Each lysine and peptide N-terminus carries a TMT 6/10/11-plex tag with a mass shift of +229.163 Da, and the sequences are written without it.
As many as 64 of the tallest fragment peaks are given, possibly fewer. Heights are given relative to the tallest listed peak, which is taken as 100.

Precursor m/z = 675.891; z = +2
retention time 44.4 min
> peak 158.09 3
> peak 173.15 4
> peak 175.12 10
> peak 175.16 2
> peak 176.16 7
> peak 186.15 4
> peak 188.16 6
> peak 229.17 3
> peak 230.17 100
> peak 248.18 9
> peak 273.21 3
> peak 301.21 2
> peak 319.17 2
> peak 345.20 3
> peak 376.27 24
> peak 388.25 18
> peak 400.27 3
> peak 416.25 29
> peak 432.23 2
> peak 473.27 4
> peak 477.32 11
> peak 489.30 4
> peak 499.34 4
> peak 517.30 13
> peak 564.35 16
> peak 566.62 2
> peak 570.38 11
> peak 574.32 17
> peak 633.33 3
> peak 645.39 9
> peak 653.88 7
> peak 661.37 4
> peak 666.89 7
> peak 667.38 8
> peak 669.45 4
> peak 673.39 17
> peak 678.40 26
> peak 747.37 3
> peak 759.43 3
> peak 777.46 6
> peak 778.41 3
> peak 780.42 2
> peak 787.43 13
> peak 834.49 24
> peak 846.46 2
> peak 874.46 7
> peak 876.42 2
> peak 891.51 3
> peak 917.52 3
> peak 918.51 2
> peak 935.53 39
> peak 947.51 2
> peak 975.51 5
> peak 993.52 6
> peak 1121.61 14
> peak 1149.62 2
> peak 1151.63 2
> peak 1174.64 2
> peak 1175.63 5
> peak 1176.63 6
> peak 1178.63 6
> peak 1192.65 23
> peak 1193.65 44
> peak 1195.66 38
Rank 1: WTGVNSTK 99%
Modified residues: only the fixed ones; Calculated monoisotopic mass: 1349.7709 Da; Share of listed intensity explained: 61%; Bond coverage: 7 of 7; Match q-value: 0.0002; Taxon: Drosophila melanogaster; Observed mass: 1349.767 Da; Residues the ladder does not order: none
Marked peaks: 230.17 [tag ion]; 376.27 [y1]; 388.25 [a1]; 416.25 [b1]; 477.32 [y2]; 489.30 [a2]; 517.30 [b2]; 564.35 [y3]; 574.32 [b3]; 645.39 [a4]; 661.37 [y4-NH3]; 666.89 [precursor-H2O 2+]; 667.38 [precursor-NH3 2+]; 673.39 [b4]; 678.40 [y4]; 759.43 [a5]; 777.46 [y5]; 787.43 [b5]; 834.49 [y6]; 846.46 [a6]; 874.46 [b6]; 917.52 [y7-H2O]; 918.51 [y7-NH3]; 935.53 [y7]; 947.51 [a7]; 975.51 [b7]

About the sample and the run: Organism of origin: Drosophila melanogaster. The sample: run type: fraction series; strain: w1118; material: thorax (skeletal muscle), male; mixed conditions: age 1 week and 8 weeks; fraction: 5. Digestion protease: trypsin. Precursors were fragmented using HCD; instrument: Orbitrap Fusion.